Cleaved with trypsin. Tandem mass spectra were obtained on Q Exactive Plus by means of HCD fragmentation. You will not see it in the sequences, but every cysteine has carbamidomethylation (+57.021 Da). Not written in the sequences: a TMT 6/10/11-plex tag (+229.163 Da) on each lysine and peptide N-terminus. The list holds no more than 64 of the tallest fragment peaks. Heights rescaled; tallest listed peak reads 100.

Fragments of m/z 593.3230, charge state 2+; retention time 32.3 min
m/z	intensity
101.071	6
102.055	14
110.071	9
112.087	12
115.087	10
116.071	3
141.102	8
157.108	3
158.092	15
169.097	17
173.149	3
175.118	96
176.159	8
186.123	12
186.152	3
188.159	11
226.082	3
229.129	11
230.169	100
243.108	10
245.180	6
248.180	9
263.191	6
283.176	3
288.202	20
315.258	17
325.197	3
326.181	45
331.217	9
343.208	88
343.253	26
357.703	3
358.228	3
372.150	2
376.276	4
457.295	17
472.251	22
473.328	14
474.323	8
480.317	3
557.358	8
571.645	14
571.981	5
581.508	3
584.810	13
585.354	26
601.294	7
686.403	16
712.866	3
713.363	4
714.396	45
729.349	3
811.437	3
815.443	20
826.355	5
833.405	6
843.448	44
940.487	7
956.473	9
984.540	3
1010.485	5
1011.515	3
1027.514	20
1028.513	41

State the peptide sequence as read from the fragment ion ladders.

The neutral mass of the precursor (m/z 593.3230, 2+) is 1184.631 Da.

y series (read from the C-terminus; start 19.018, water plus a proton):
y1 175.118: +156.100 = R
y3 343.208: +168.090 = a gap (could be A + P, in either order)
y4 472.251: +129.043 = E
y5 601.294: +129.043 = E
y6 729.349: +128.055 = Q
Gap from the last y ion to MH+: 456.29 = a gap (could be A + R, or L/I + N, or Q + V, after taking off the terminal +229.16, in either order)

The b series goes from the N-terminus, and its starting value is a proton (1.007):
b1 343.253: +342.246 = L/I with the terminal +229.16
b2 457.295: +114.042 = N
b3 585.354: +128.059 = Q
b4 714.396: +129.042 = E
b6 940.487: +226.091 = a gap (could be E + P, in either order)
Last b -> MH+ - H2O (whole peptide): 227.14 = a gap (could be A + R, or L/I + N, or Q + V, in either order)

b 940.487 plus y 343.208 differs from the neutral mass plus two protons by 97.05 = P
b 940.487 plus y 175.118 differs from the neutral mass plus two protons by 71.04 = A

Peptide match LNQEEPAR; calc. mass 1184.635 Da. The ladders do not distinguish L from I.

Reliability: 99%
Peak annotations: 101.071 -> Q immonium, 102.055 -> E immonium, 112.087 -> R-NH3 immonium, 141.102 -> int. PA-CO, 157.108 -> y(1)-H2O, 158.092 -> y(1)-NH3, 169.097 -> int. PA, 175.118 -> y(1), 229.129 -> y(2)-NH3, 230.169 -> tag ion, 243.108 -> int. NQ, 315.258 -> a(1), 325.197 -> y(3)-H2O, 326.181 -> y(3)-NH3, 343.208 -> y(3), 343.253 -> b(1), 372.150 -> int. NQE, 457.295 -> b(2), 472.251 -> y(4), 557.358 -> a(3), 584.810 -> parent-NH3++, 585.354 -> b(3), 601.294 -> y(5), 686.403 -> a(4), 714.396 -> b(4), 729.349 -> y(6), 940.487 -> b(6)